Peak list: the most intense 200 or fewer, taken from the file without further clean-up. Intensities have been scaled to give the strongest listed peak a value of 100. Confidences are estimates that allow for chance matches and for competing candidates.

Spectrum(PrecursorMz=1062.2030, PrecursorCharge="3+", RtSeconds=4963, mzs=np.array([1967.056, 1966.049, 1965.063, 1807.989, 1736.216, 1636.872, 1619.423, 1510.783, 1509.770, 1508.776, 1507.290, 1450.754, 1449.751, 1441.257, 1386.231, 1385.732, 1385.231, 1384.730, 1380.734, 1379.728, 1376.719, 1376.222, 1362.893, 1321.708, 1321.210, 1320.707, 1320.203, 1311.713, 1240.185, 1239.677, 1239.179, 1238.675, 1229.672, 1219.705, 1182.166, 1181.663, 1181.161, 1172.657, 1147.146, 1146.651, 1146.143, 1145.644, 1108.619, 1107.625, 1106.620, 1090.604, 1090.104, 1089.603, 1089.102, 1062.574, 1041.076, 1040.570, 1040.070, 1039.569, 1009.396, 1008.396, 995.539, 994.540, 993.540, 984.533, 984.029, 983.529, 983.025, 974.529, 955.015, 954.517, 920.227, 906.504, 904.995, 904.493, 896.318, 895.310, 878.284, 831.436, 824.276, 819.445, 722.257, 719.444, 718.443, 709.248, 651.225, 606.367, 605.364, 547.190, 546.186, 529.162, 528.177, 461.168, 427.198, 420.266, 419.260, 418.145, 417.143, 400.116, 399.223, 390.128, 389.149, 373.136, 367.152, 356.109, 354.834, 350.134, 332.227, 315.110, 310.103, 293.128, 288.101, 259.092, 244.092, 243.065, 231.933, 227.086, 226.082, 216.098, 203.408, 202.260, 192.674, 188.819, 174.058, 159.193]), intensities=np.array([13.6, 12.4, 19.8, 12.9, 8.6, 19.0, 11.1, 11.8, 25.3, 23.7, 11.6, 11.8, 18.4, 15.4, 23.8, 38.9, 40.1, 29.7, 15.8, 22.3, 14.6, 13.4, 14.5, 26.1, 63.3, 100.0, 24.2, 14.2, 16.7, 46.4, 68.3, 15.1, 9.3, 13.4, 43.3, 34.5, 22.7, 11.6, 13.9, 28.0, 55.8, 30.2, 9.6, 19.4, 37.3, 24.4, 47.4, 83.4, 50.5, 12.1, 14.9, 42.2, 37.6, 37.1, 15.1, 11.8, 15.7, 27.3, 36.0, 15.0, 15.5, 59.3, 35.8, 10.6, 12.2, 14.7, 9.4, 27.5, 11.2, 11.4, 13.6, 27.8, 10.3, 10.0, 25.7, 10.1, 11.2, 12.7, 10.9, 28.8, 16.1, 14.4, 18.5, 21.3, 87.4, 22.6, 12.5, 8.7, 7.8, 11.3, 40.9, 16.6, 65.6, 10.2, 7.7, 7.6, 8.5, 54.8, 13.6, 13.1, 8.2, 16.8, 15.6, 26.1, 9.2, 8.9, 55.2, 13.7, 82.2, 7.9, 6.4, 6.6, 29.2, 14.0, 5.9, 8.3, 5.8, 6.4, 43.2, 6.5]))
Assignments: 332.227 y3 +GKK, 419.260 y4 +S, 605.364 y6 +SV, 718.443 y7 +L, 906.504 y9 +GM, 993.540 y10 +S, 1106.620 y11 +L, 1219.705 y12 +I, 1379.728 y13 +C(cam), 1508.776 y14 +E, 1636.872 y15 +K, 954.517 y18^2+ +TGL, 983.025 y19^2+ +G, 1039.569 y20^2+ +L, 1089.102 y21^2+ +V, 1145.644 y22^2+ +I, 1181.161 y23^2+ +A, 1238.675 y24^2+ +D, 1320.203 y25^2+ +Y, 1384.730 y26^2+ +E, 174.058 b1 +(ac)-M, 288.101 b2 +N, 417.143 b3 +E, 546.186 b4 +E, 709.248 b5 +Y, 824.276 b6 +D, 895.310 b7 +A, 1008.396 b8 +I, 1089.603 y11-NH3, 1172.657 y23-NH3^2+, 1229.672 y24-H2O^2+, 1376.222 y26-NH3^2+, 400.116 b3-NH3, 528.177 b4-H2O, 529.162 b4-NH3, 878.284 b7-NH3, 389.149 a3, 216.098 int GTG, 226.082 int NE-H2O, 244.092 int NE, 259.092 int EE, 350.134 int YDA, 373.136 int NEE, 399.223 int DAIV, 227.086 int NE-H2O iso1, 418.145 b3 iso1, 420.266 y4 iso1, 547.190 b4 iso1, 606.367 y6 iso1, 896.318 b7 iso1, 955.015 y18^2+ iso1, 983.529 y19^2+ iso1, 984.029 y19^2+ iso2, 984.533 y19^2+ iso3, 994.540 y10 iso1, 995.539 y10 iso2, 1040.070 y20^2+ iso1, 1040.570 y20^2+ iso2, 1041.076 y20^2+ iso3, 1090.604 y11-NH3 iso1, 1107.625 y11 iso1, 1108.619 y11 iso2, 1146.143 y22^2+ iso1, 1146.651 y22^2+ iso2, 1147.146 y22^2+ iso3, 1181.663 y23^2+ iso1, 1182.166 y23^2+ iso2, 1376.719 y26-NH3^2+ iso1, 1380.734 y13 iso1, 1385.231 y26^2+ iso1, 1385.732 y26^2+ iso2, 1386.231 y26^2+ iso3, 1509.770 y14 iso1, 1510.783 y14 iso2
Best candidate: (ac)-MNEEYDAIVLGTGLKEC(cam)ILSGMLSVSGKK, probability 99%
Chemical formula: C137H230N34O46S3; Monoisotopic mass: 3183.5866 Da; Error: +0.2 ppm; Matched intensity: 71%; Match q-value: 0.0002; Protein match: Rab GDP dissociation inhibitor (Gdi, Q9VLB7); Species: Drosophila melanogaster; Precursor neutral mass: 3183.587 Da

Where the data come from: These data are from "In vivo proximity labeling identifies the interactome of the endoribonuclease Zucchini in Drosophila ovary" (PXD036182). Sample species: Drosophila melanogaster. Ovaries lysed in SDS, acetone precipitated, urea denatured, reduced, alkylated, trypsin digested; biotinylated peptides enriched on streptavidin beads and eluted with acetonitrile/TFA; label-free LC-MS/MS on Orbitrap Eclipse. Experimental condition: material: ovary; extract: streptavidin-enriched biotinylated peptides. Proteolytic enzyme: trypsin. MS2 spectra: HCD, acquired on Orbitrap Eclipse.